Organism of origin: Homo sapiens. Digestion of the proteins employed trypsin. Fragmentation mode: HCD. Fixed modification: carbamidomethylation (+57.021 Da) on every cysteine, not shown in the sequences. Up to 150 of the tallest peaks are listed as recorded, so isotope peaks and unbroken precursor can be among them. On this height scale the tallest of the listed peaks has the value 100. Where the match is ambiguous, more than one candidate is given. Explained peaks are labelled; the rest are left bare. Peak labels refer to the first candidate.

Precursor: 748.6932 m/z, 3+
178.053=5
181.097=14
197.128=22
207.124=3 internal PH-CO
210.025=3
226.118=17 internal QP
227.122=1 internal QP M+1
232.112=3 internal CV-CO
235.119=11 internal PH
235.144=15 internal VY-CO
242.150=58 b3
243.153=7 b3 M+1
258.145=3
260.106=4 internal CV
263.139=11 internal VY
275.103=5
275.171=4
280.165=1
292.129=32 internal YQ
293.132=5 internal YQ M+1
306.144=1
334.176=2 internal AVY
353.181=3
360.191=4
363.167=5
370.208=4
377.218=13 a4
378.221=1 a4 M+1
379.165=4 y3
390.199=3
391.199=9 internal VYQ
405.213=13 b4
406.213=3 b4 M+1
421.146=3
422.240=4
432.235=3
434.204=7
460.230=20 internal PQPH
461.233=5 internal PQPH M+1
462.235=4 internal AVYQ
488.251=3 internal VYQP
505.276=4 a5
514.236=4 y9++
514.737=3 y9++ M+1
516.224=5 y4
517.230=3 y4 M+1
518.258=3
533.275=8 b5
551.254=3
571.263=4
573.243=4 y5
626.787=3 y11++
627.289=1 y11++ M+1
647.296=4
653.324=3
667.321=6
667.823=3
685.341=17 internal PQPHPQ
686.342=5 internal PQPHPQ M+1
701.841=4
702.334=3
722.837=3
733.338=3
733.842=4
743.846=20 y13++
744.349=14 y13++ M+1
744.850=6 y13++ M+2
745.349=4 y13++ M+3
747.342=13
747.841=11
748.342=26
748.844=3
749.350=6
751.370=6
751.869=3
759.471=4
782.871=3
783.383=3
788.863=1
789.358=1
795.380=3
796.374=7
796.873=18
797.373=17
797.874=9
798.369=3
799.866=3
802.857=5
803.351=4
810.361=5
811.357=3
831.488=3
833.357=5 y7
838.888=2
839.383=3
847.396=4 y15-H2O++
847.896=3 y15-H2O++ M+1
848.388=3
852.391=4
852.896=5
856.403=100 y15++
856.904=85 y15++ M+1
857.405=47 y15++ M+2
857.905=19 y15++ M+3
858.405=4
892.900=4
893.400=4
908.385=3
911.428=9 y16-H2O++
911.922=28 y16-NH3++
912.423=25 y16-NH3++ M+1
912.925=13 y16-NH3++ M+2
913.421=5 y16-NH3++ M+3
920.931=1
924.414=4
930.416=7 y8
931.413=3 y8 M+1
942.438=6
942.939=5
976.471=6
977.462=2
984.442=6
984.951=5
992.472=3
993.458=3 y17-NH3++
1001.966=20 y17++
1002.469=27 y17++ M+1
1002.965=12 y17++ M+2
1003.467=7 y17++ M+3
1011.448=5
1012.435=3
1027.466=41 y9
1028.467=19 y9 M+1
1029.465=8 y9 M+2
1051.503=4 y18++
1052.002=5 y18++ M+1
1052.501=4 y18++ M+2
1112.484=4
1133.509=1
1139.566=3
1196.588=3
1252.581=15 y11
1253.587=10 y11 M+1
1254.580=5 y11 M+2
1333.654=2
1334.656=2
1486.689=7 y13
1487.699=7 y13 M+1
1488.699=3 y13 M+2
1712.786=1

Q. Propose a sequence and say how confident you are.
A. AAVYQPQPHPQPPPYGHCVT
P(correct): 0.99

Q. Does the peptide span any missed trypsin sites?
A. Count: 0.

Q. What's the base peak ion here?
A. The signal at m/z 856.403 corresponds to y15++, namely the last 15 residues (PQPHPQPPPYGHCVT), charge 2+.

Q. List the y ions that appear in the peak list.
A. y3, y4, y5, y7, y8, y9, y11, y13, y15, y17 and y18.

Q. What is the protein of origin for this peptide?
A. Fibronectin (FN1, P02751), residues 291 to 310.